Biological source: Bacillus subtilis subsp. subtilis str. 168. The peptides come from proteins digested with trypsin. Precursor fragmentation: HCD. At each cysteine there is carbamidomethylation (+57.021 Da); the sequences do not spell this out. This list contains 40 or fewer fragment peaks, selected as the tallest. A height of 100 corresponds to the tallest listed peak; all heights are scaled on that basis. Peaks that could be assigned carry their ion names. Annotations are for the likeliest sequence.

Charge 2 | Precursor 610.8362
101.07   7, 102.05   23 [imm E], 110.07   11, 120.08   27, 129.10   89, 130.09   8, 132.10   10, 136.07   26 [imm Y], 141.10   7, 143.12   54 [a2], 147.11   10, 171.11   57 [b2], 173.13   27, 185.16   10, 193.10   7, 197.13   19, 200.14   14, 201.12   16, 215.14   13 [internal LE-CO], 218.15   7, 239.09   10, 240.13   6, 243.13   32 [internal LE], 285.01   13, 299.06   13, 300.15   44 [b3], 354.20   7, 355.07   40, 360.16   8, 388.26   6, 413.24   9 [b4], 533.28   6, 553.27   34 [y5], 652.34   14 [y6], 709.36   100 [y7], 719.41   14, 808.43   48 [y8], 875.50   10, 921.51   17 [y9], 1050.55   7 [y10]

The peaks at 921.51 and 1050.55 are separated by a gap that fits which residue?
The step is 129.04; glutamate (E) has residue mass 129.04 and matches it.

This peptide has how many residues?
Residues: 12.

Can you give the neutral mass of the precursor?
Neutral mass = 2 × (m/z − 1.00728) = 1219.658 Da.

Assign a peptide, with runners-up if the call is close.
GLELVGVGYRAS, high, 99%